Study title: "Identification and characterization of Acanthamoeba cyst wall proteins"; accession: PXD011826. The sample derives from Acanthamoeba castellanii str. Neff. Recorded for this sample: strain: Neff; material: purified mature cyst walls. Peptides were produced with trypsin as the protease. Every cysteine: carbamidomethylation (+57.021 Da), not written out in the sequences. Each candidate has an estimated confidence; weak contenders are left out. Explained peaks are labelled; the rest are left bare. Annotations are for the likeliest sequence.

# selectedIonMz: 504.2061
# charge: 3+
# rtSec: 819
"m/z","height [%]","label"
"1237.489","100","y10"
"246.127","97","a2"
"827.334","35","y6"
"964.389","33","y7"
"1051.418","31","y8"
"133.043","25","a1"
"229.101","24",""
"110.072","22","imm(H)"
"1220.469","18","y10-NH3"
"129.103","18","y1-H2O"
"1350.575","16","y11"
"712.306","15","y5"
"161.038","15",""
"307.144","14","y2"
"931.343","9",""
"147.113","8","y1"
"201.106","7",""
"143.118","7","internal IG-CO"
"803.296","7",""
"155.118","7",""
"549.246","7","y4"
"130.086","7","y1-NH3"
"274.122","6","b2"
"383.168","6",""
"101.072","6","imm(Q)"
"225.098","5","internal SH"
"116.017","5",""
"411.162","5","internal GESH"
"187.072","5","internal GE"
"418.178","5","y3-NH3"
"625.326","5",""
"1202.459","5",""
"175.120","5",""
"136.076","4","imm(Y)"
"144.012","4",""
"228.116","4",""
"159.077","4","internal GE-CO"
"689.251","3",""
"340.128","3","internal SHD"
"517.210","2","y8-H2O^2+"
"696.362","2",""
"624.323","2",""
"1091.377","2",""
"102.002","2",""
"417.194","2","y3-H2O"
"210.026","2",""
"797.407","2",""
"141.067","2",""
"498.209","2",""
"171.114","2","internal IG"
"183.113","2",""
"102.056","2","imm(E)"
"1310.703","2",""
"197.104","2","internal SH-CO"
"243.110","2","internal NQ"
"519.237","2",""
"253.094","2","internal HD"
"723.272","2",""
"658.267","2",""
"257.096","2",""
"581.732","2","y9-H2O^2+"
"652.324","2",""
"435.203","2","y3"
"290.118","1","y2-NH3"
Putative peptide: CIGESHDYNQCK
How sure: 0.99
Monoisotopic mass: 1509.5977 Da
Precursor error: -0.8 ppm
Explained intensity: 79%
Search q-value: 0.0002
Stretches of unproven order: G3-E4